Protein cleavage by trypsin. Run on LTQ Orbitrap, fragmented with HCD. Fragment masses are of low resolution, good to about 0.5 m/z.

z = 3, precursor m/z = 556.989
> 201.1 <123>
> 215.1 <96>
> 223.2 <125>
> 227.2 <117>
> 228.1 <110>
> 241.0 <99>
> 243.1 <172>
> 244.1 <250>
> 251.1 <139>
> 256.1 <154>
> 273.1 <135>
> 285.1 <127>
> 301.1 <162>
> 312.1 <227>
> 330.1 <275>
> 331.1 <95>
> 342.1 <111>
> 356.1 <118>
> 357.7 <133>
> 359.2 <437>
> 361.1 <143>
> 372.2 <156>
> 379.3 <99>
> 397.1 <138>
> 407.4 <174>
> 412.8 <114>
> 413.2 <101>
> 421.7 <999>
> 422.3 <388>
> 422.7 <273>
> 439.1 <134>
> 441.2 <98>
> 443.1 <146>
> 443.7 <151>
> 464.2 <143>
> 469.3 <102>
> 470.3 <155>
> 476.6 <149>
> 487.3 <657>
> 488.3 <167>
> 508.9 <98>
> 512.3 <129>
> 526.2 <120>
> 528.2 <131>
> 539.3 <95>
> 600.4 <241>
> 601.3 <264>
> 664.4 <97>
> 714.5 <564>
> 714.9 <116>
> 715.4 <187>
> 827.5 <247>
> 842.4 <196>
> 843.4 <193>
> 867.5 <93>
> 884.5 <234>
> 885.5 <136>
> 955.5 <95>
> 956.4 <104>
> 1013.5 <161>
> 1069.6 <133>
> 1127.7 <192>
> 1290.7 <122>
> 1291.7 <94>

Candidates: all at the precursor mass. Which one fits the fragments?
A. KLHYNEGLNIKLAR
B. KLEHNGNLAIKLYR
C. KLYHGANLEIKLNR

Answer: A
How many b and y ions does each candidate match? 18 for A, 4 for B and 4 for C.

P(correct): 0.99
Peak identities:
421.7 b7^2
487.3 y4
714.5 y6
359.2 y3
827.5 y7
600.4 y5
884.5 y8
842.4 b7
1127.7 y10
488.3 y4 13C
1013.5 y9
885.5 y8 13C
1069.6 b9
1290.7 y11
412.8 b7-H2O^2
469.3 y4-H2O or b8-H2O^2
379.3 b3
955.5 b8
1291.7 y11 13C
867.5 y8-NH3